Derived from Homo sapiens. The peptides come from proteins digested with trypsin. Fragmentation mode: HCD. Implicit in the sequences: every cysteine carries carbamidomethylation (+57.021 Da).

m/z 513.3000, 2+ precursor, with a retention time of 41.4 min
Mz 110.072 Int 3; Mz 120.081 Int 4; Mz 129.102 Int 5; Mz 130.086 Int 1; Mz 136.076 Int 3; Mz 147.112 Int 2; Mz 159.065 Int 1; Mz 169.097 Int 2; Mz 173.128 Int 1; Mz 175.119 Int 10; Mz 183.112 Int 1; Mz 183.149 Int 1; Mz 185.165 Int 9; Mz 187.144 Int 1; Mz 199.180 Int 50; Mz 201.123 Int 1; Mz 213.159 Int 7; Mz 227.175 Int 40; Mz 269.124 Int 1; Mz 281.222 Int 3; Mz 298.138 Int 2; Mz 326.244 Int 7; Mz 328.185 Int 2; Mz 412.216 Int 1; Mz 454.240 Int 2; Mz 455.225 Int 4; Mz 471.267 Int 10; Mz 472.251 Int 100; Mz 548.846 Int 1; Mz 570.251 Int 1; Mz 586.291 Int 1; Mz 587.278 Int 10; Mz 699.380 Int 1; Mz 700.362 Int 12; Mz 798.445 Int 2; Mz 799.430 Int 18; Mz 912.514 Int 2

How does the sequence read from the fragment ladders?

The precursor appears at m/z 513.3000 with charge 2+; its neutral mass is 1024.585 Da.

y series, C-terminal residue first, counted from water plus a proton (19.018):
y1 175.119: +156.101 = R
y 472.251: +297.132 = a gap that this step does not resolve
y 587.278: +115.027 = D
y 700.362: +113.084 = L/I
y 799.430: +99.068 = V
y 912.514: +113.084 = L/I
Gap between the last y ion and the whole peptide (MH+): 113.08 = L/I

b ladder (N-terminus first), start = proton (1.007):
b2 227.175: +226.168 = a mass that would fit L/I + L/I
b3 326.244: +99.069 = V

Reading, N- to C-terminus: LLVLD<gap 297.132>R (unresolved stretches are given as masses). I and L are not distinguished.

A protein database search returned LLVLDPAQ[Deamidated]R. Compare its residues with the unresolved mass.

The gap of 297.132 is PAQ[Deamidated], calculated 297.132.
Total: 1024.592 Da calculated, 1024.585 Da from the precursor.

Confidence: confident, 99%
Assignments: 175.119 is y1 +R, 472.251 is y4 +PAQ[Deamidated], 587.278 is y5 +D, 700.362 is y6 +L, 799.430 is y7 +V, 912.514 is y8 +L, 227.175 is b2 +LL, 326.244 is b3 +V, 454.240 is y4-H2O, 455.225 is y4-NH3, 570.251 is y5-NH3, 199.180 is a2, 169.097 is int(PA), 185.165 is int(LV-CO), 213.159 is int(LV), 298.138 is int(PAQ[Deamidated]), 328.185 is int(VLD)